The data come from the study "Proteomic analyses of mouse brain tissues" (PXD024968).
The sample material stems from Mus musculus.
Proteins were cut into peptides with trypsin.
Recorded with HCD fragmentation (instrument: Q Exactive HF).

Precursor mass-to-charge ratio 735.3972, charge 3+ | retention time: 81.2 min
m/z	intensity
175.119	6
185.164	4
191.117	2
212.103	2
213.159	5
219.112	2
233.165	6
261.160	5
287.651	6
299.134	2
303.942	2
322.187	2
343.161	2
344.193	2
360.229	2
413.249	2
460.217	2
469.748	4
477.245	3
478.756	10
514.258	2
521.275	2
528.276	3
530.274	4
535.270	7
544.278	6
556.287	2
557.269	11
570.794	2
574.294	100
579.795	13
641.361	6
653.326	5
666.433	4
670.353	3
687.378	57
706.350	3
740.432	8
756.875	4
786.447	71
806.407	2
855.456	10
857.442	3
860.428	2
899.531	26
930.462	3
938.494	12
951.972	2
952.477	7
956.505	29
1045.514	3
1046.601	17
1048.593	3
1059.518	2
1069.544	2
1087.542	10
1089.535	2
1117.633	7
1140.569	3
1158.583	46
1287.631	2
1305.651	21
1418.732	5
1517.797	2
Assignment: KGQVDLVDTMAFLVIPNSTR [0.99]
Modifications: none | Calculated monoisotopic mass: 2203.1671 Da | Precursor error: +1.2 ppm | Intensity explained: 91% | Backbone bonds with an ion: 14 of 19 | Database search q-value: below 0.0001 | Protein match: Titin (Ttn, A2ASS6) | Position in protein: 20440-20459 | Neutral mass: 2203.170 Da
Peak labels:
* 574.29 = y5
* 786.45 = y7
* 687.38 = y6
* 1158.58 = b11
* 956.51 = b9
* 899.53 = y8
* 1305.65 = b12
* 1046.60 = y9
* 579.80 = b11^2+
* 938.49 = b9-H2O
* 557.27 = y5-NH3
* 478.76 = b9^2+
* 855.46 = b8
* 1087.54 = b10
* 740.43 = b7
* 1117.63 = y10
* 535.27 = b10-H2O^2+
* 175.12 = y1
* 641.36 = b6
* 287.65 = y5^2+
* 544.28 = b10^2+
* 233.17 = int(FL-CO)
* 1418.73 = b13
* 261.16 = int(FL)
* 213.16 = int(LV)
* 653.33 = b12^2+
* 185.16 = int(LV-CO)
* 469.75 = b9-H2O^2+
* 670.35 = y6-NH3
* 528.28 = b5
* 477.25 = y4
* 1140.57 = b11-H2O
* 1069.54 = b10-H2O
* 344.19 = y6^2+
* 212.10 = int(PN)
* 191.12 = int(AF-CO)
* 360.23 = int(FLV)
* 413.25 = b4
* 219.11 = int(AF)
* 570.79 = b11-H2O^2+
* 1517.80 = b14
* 556.29 = y5-H2O
* 460.22 = y4-NH3
* 343.16 = int(QVD)
* 1287.63 = b12-H2O
* 299.13 = int(PNS)